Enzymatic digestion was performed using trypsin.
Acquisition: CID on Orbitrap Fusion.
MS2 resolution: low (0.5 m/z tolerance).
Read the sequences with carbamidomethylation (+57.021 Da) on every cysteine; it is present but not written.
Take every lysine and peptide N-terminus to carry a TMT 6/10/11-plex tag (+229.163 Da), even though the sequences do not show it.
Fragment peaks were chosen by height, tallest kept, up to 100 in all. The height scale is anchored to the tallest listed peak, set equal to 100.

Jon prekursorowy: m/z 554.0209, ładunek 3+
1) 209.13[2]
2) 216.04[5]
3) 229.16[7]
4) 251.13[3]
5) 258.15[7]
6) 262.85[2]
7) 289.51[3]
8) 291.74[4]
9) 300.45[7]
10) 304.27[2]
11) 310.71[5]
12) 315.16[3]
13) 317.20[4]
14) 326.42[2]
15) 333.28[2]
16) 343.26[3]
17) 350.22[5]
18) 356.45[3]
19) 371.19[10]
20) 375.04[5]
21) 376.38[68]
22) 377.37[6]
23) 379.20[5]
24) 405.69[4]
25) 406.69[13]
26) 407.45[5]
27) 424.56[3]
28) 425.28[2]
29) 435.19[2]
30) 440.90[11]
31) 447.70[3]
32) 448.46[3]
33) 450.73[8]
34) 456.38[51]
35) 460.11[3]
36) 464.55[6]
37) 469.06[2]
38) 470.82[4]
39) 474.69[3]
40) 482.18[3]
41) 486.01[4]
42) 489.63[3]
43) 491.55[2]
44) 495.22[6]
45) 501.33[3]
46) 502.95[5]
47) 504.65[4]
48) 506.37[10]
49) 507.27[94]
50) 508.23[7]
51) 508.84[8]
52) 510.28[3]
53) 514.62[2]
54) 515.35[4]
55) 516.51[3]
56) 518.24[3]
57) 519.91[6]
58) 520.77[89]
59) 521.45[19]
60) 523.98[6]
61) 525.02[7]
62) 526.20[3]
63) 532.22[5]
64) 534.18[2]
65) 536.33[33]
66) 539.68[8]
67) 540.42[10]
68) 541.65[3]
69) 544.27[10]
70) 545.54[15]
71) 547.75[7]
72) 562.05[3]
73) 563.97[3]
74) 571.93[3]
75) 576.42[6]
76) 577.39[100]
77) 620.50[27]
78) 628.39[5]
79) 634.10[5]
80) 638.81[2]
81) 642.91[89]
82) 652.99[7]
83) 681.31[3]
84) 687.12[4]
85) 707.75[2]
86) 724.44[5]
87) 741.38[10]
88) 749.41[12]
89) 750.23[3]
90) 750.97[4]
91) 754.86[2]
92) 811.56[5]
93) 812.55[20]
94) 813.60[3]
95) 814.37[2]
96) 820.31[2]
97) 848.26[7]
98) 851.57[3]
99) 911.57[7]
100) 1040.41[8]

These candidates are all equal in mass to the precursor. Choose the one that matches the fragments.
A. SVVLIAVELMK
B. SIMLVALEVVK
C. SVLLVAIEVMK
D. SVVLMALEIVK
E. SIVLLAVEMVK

Answer A: SVVLIAVELMK. Per candidate, the matched b and y ions number 17 for A, 2 for B, 10 for C, 5 for D and 4 for E.

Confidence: confident, 99%
Annotation: 376.38: y1 | 507.27: y2 | 620.50: y3 | 749.41: y4 | 317.20: b1 | 515.35: b3 | 628.39: b4 | 741.38: b5 | 371.19: b5++ | 812.55: b6 | 406.69: b6++ | 911.57: b7 | 456.38: b7++ | 1040.41: b8 | 520.77: b8++ | 577.39: b9++ | 642.91: b10++ | 377.37: y1 isotope | 508.23: y2 isotope | 750.23: y4 isotope | 813.60: b6 isotope